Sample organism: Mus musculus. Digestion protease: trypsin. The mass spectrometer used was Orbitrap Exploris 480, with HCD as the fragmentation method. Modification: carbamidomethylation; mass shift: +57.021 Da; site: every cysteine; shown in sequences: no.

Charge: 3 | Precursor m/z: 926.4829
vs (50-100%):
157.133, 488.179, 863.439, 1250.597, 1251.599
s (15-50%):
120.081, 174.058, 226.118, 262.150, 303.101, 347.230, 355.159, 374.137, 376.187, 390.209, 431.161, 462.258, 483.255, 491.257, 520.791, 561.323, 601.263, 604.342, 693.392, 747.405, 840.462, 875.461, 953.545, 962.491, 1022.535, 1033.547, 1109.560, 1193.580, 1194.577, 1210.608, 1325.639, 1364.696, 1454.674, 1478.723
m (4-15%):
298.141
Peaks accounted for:
* 120.081 = imm. F
* 157.133 = a2
* 347.230 = y3
* 355.159 = int. PQE
* 462.258 = y4
* 483.255 = int. PQEK
* 561.323 = y5
* 604.342 = b11-17^2+
* 693.392 = int. PQEKPI
* 747.405 = y6
* 875.461 = y7
* 1022.535 = y8
* 1109.560 = y9
* 1193.580 = y10-17
* 1194.577 = y10-17 iso1
* 1210.608 = y10
* 1325.639 = y11
* 1454.674 = y12
Peptide call: AIPQEKPIFLSVEDTSFQWVDSLK (90%)
Modifications: none; Formula: C129H197N29O39; Monoisotopic mass: 2776.4323 Da; Error: -2.0 ppm; Matched intensity: 39%; Bonds covered: 10 of 23; Protein match: Fatty acid synthase (Fasn, P19096); Residues: 1400-1423; Taxon: Mus musculus; Precursor neutral mass: 2776.427 Da; Order not shown by the fragments: A1-V12, S22-K24